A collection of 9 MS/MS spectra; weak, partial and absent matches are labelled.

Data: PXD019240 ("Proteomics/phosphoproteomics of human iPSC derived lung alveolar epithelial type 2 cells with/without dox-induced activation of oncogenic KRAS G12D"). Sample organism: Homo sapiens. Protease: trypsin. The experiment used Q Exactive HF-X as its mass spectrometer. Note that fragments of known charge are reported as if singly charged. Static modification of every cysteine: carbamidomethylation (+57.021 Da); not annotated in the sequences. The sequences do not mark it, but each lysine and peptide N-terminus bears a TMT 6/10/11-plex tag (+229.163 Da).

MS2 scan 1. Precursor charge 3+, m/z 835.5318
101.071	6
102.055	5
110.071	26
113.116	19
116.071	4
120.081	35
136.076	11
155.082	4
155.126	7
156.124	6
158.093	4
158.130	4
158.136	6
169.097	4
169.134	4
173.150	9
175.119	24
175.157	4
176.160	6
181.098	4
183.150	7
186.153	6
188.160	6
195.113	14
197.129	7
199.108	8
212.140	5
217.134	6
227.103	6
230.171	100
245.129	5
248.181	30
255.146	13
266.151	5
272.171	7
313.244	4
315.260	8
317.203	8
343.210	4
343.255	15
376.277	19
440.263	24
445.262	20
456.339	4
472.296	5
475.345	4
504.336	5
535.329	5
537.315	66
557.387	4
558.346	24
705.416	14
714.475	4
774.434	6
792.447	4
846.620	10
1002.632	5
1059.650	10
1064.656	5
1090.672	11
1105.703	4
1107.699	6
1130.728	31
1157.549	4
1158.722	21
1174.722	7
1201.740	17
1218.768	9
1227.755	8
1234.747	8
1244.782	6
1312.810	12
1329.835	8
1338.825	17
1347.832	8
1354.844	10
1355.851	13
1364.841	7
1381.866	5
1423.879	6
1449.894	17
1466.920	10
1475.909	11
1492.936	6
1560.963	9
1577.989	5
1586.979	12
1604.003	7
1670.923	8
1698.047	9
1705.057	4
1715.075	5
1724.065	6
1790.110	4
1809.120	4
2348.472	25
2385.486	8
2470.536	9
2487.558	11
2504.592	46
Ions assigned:
mz,ion
376.277,y1
846.620,y3
343.255,b1
472.296,b2
1105.703,b5
1234.747,b6
1347.832,b7
315.260,a1
2504.592,parent
102.055,imm(E)
136.076,imm(Y)
230.171,intact tag
Candidate: LEYLKELPVDKLK
Probability: 0.90
Modifications: only the fixed ones
Formula: C107[13C]16H206N20[15N]4O29
Bond coverage: 7 of 12
Order not shown by the fragments: Y3-K5, P8-D10, K11-L12

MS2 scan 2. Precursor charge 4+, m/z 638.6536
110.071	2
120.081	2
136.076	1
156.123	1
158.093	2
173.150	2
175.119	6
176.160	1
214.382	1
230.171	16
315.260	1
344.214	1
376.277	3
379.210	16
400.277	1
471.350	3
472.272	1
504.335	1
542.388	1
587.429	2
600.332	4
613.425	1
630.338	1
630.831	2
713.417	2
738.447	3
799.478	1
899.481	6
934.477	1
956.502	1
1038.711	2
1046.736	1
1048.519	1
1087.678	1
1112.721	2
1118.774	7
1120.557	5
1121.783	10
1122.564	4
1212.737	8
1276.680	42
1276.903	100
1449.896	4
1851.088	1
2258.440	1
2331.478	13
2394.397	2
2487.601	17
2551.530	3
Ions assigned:
mz,ion
376.277,y1
504.335,y2
738.447,y4
1449.896,y9
400.277,b2
1038.711,b6-CH4SO
471.350,a3
110.071,imm(H)
230.171,intact tag
Candidate: GLVM(ox)VKPGSIKPHQK
Probability: 0.90
Modifications: oxidation on M4
Formula: C105[13C]16H207N25[15N]4O27S
Bond coverage: 5 of 14
Order not shown by the fragments: G1-L2, V3-K6, P7-K11, P12-H13

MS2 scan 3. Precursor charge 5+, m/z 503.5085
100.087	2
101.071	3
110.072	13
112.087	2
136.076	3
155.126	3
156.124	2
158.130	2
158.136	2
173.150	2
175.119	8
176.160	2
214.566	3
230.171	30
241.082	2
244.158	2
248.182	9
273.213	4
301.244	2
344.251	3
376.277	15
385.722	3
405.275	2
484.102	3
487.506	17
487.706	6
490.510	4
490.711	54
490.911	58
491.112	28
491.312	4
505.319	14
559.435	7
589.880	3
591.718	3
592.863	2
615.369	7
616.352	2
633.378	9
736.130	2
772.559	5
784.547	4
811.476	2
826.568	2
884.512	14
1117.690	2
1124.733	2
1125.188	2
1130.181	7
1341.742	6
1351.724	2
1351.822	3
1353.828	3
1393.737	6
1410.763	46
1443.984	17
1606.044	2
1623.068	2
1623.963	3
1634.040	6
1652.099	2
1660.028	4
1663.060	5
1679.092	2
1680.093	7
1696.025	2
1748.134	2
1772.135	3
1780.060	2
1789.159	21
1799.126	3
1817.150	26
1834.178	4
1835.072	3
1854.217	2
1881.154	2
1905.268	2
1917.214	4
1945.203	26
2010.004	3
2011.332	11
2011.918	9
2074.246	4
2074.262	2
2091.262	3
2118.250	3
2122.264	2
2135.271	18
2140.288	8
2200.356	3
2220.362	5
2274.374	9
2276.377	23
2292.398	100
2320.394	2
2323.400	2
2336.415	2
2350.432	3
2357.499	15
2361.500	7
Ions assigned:
mz,ion
376.277,y1
505.319,y2
633.378,y3
385.722,y4(2+)
592.863,y6(2+)
1623.963,y10
1780.060,y11
1881.154,b10
244.158,y2-H2O(2+)
615.369,y3-H2O
616.352,y3-NH3
826.568,b3-CH4SO
1623.068,b8-CH4SO
1680.093,b9-CH4SO
1817.150,b10-CH4SO
1945.203,b11-CH4SO
2074.246,b12-CH4SO
559.435,a1
490.711,parent-CH4SO(5+)
101.071,imm(Q)
110.072,imm(H)
112.087,imm(R-NH3)
230.171,intact tag
490.911,parent-CH4SO(5+)+i
491.112,parent-CH4SO(5+)+2i
491.312,parent-CH4SO(5+)+3i
Candidate: KM(ox)RPQTLKGHQEK
Probability: 0.90
Modifications: oxidation on M2
Formula: C99[13C]16H197N27[15N]4O28S
Bond coverage: 7 of 12
Order not shown by the fragments: K1-M2, P4-L7, K8-G9

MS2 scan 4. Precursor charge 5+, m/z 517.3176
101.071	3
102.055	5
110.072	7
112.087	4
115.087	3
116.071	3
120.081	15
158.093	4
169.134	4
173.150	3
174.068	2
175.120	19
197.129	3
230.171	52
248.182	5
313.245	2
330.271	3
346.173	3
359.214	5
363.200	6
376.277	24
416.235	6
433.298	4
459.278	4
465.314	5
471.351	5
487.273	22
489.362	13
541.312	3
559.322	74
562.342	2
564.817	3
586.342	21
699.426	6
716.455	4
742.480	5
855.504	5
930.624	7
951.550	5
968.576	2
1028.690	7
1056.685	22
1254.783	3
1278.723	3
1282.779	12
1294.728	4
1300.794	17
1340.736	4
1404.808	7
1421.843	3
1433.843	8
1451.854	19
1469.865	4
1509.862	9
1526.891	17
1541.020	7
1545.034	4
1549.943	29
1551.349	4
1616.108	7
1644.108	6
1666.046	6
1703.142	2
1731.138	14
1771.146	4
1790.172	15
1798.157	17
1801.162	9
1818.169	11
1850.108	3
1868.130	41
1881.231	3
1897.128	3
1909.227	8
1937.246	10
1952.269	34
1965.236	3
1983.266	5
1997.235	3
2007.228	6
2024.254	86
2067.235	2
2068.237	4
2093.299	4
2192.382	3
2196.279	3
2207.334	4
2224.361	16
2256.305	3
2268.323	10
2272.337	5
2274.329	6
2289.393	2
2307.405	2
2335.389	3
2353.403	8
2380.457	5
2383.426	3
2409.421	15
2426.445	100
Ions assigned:
mz,ion
175.120,y1
363.200,y3
559.322,y5
1300.794,y9
1526.891,y11
1997.235,y13
2224.361,y16
359.214,b1
416.235,b2
487.273,b3
586.342,b4
699.426,b5
1056.685,b6
1282.779,b8
1909.227,b11
2024.254,b12
2307.405,b15
158.093,y1-NH3
346.173,y3-NH3
541.312,y5-H2O
1509.862,y11-NH3
2207.334,y16-NH3
2007.228,b12-NH3
2289.393,b15-H2O
459.278,a3
1028.690,a6
1254.783,a8
1881.231,a11
742.480,internal LKRD
968.576,internal PELKRD
102.055,imm(E)
112.087,imm(R-NH3)
230.171,intact tag
Candidate: EGAVLKPELKRDPVSTR
Probability: 0.99
Modifications: only the fixed ones
Formula: C106[13C]12H203N28[15N]3O32
Bond coverage: 12 of 16
Order not shown by the fragments: P7-E8, L9-R11, P13-V14

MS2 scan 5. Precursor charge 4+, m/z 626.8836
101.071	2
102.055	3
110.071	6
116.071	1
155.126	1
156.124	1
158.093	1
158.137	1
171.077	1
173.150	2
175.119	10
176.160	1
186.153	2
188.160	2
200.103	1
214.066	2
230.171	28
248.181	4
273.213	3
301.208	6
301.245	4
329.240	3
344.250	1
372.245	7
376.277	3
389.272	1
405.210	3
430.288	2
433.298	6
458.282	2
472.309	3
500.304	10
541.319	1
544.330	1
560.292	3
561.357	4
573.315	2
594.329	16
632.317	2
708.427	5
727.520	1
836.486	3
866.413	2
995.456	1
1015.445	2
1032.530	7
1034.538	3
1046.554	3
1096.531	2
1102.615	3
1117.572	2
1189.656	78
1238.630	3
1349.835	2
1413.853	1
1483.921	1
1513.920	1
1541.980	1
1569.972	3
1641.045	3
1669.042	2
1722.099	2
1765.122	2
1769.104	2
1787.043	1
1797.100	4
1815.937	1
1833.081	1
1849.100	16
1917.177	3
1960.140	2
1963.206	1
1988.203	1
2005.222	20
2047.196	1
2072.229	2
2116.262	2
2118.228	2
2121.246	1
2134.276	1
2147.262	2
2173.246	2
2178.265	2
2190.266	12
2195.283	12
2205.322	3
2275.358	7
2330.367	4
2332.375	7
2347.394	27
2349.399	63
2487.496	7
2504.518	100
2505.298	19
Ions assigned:
mz,ion
376.277,y1
433.298,y2
561.357,y3
708.427,y4
836.486,y5
1349.835,y8
2005.222,y13
301.208,b1
372.245,b2
500.304,b3
1569.972,b10
1669.042,b11
1797.100,b12
2072.229,b14
544.330,y3-NH3
1988.203,y13-NH3
2116.262,y14-NH3
273.213,a1
344.250,a2
472.309,a3
1541.980,a10
1641.045,a11
1769.104,a12
2504.518,parent
101.071,imm(Q)
230.171,intact tag
Candidate: AAQPGSGKGKVQFQGK
Probability: 0.90
Modifications: only the fixed ones
Formula: C101[13C]16H194N26[15N]4O29
Bond coverage: 10 of 15
Order not shown by the fragments: P4-K8, G9-K10

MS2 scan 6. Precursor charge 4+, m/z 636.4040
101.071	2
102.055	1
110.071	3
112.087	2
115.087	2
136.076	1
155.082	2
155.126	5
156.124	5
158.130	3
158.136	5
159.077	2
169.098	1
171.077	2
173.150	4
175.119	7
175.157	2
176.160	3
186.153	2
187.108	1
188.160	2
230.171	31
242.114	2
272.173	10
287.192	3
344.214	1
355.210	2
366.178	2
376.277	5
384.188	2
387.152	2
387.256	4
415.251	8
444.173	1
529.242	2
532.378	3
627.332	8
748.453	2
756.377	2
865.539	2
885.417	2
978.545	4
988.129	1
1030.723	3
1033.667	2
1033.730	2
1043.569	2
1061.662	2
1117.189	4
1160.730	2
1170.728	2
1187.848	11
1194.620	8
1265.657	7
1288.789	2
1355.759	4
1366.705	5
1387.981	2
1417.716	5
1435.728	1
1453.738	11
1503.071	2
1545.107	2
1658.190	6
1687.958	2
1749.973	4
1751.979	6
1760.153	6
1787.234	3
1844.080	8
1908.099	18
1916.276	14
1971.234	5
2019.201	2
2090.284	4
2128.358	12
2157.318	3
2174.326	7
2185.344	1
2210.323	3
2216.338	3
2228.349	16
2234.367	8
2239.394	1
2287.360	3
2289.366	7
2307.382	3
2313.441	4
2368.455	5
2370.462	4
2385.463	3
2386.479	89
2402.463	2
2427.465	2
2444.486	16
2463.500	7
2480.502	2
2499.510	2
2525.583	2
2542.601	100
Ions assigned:
mz,ion
376.277,y1
1187.848,y4
1545.107,y5
1658.190,y6
1787.234,y7
1916.276,y8
2128.358,y10
287.192,b1
415.251,b2
627.332,b4
756.377,b5
885.417,b6
1355.759,b8
2239.394,y11-NH3
387.256,a2
2542.601,parent
101.071,imm(Q)
102.055,imm(E)
230.171,intact tag
Candidate: GQPDEELKPKKK
Probability: 0.90
Modifications: only the fixed ones
Formula: C101[13C]20H205N22[15N]5O30
Bond coverage: 8 of 11
Order not shown by the fragments: P3-D4, P9-K11

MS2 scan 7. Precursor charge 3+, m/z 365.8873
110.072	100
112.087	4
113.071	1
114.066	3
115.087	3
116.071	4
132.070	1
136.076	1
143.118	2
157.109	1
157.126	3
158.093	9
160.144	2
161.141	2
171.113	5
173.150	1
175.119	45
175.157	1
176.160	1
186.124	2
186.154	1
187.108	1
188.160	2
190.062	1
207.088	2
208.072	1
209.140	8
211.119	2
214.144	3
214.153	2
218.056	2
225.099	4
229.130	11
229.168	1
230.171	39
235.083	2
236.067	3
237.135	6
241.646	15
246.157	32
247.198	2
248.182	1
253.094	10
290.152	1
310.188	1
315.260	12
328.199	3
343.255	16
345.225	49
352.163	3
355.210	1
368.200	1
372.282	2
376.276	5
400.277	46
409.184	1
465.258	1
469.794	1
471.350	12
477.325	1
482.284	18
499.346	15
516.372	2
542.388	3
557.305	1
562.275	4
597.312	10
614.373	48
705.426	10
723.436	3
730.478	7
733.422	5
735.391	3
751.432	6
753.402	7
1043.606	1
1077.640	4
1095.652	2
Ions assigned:
mz,ion
175.119,y1
246.157,y2
345.225,y3
482.284,y4
241.646,y4(2+)
597.312,y5
753.402,y7
343.255,b1
400.277,b2
499.346,b3
614.373,b4
751.432,b5
157.109,y1-H2O
158.093,y1-NH3
229.130,y2-NH3
328.199,y3-NH3
465.258,y4-NH3
290.152,y5-H2O(2+)
735.391,y7-H2O
368.200,y7-H2O(2+)
733.422,b5-H2O
315.260,a1
372.282,a2
471.350,a3
723.436,a5
1095.652,parent
143.118,internal VA-CO
171.113,internal VA
209.140,internal HV-CO
225.099,internal DH-CO
237.135,internal HV
253.094,internal DH
352.163,internal VDH
409.184,internal GVDH
110.072,imm(H)
112.087,imm(R-NH3)
230.171,intact tag
Candidate: IGVDHVAR
Probability: 0.95
Modifications: only the fixed ones
Formula: C45[13C]4H83N14[15N]O13
Bond coverage: 7 of 7
Order not shown by the fragments: none

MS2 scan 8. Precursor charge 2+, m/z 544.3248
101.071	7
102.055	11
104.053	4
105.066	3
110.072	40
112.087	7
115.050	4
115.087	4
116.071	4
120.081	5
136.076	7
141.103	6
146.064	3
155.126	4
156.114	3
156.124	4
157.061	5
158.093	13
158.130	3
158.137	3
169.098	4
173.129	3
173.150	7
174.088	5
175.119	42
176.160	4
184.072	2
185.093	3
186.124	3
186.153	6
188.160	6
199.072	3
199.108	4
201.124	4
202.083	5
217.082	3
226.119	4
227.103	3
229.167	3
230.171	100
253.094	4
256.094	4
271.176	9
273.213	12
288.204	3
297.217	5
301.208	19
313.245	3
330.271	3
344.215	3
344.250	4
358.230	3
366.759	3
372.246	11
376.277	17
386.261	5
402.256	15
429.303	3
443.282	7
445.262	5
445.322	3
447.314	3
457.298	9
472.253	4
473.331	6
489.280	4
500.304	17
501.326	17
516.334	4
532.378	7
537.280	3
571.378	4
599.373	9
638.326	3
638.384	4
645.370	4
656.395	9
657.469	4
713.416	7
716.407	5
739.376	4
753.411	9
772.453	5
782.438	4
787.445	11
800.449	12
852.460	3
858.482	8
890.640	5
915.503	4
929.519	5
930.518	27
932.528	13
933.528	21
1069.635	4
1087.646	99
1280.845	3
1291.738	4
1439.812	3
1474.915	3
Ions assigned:
mz,ion
175.119,y1
288.204,y2
489.280,y5
645.370,y7
716.407,y8
787.445,y9
301.208,b1
372.246,b2
443.282,b3
500.304,b4
599.373,b5
656.395,b6
713.416,b7
800.449,b8
158.093,y1-NH3
271.176,y2-NH3
472.253,y5-NH3
638.384,b6-H2O
782.438,b8-H2O
273.213,a1
344.250,a2
571.378,a5
772.453,a8
1087.646,parent
184.072,internal GGS-H2O
202.083,internal GGS
112.087,imm(R-NH3)
230.171,intact tag
Candidate: AAAGVGGSLR
Probability: 0.98
Modifications: only the fixed ones
Formula: C43[13C]4H83N14[15N]O14
Bond coverage: 9 of 9
Order not shown by the fragments: none

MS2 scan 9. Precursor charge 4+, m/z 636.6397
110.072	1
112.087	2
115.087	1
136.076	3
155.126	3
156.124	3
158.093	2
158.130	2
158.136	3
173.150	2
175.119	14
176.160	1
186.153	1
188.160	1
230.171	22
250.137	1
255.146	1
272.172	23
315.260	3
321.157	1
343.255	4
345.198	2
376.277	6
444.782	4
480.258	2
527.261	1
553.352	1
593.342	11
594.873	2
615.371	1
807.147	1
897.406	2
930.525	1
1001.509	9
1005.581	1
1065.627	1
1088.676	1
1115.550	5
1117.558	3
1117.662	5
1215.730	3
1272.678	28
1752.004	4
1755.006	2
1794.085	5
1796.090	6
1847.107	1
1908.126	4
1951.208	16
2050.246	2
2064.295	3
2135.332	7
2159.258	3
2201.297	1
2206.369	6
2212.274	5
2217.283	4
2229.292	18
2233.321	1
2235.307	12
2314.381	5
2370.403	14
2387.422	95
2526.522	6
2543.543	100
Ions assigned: -
Candidate: unassigned